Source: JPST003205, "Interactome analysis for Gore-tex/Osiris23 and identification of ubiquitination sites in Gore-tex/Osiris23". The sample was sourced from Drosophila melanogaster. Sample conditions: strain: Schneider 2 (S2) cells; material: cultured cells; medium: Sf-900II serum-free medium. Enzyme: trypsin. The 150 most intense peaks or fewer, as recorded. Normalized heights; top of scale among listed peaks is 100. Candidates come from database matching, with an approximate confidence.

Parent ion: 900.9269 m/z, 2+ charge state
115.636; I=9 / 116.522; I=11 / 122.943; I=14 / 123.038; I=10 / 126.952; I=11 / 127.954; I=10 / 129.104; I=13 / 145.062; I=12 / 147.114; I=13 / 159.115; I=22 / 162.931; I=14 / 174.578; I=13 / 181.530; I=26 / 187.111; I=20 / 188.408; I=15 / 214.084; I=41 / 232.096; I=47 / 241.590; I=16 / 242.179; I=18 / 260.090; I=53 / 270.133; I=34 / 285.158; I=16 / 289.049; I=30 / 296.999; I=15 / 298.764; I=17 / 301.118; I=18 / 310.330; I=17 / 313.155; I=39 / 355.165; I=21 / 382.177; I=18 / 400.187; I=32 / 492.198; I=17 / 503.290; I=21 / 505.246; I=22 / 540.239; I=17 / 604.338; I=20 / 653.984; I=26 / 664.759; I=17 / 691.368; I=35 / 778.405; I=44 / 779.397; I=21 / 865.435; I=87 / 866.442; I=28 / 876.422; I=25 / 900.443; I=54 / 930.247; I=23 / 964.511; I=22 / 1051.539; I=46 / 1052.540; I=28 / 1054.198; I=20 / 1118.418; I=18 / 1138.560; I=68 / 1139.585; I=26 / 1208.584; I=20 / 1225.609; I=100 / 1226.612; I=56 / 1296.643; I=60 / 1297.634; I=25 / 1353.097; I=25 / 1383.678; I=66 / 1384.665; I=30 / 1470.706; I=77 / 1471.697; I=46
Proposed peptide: SGSVSSASSSVSSSTENLK [0.99]
PTMs: none
Elemental formula: C70H121N21O34
Precursor error: +0.4 ppm
Bond coverage: 15 of 18
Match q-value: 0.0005
Fragment ions: y12 at 1225.609, y8 at 865.435, y15 at 1470.706, y11 at 1138.560, y14 at 1383.678, y13 at 1296.643, y12 iso1 at 1226.612, b3 at 232.096, y10 at 1051.539, y15 iso1 at 1471.697, y7 at 778.405, b3-H2O at 214.084, b4-H2O at 313.155, y6 at 691.368, b5-H2O at 400.187, y10 iso1 at 1052.540, y8 iso1 at 866.442, int. SV-CO at 159.115, y9 at 964.511, y4 at 503.290, y5 at 604.338, int. SV at 187.111, y12-NH3 at 1208.584, y1 at 147.114, y1-H2O at 129.104, b2 at 145.062